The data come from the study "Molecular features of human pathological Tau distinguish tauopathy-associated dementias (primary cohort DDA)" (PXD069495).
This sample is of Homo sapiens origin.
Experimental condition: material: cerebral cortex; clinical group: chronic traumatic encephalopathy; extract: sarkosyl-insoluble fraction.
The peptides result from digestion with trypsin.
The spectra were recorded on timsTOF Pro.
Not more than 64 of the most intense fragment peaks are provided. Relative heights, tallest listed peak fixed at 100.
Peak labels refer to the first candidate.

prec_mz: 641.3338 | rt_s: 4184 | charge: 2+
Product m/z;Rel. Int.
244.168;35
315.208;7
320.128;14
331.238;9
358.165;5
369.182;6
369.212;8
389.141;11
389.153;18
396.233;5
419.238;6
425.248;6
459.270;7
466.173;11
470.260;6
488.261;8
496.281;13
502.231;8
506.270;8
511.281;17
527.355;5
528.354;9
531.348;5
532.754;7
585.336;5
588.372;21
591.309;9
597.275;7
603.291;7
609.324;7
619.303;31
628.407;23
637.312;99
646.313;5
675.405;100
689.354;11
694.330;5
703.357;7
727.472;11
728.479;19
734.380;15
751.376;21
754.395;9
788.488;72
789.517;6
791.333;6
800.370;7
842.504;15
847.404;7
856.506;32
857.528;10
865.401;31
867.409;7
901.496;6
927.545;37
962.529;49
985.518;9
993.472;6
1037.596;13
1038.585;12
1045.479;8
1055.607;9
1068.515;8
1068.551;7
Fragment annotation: 320.128 = b3; 331.238 = y3; 531.348 = y5; 588.372 = y6; 675.405 = y7; 788.488 = y8; 962.529 = y9
Best hit: DGFC[Propionamide]LSGSILAK
Confidence in the match: confident
Mods: propionamide on C4 | Elemental formula: C56H92N14O18S | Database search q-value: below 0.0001 | Protein match: Oxysterol-binding protein-related protein 8 (OSBPL8, Q9BZF1) | Protein positions: 528-539 | Species: Homo sapiens | Order taken from the database: D1-F3, S8-I9, L10-K12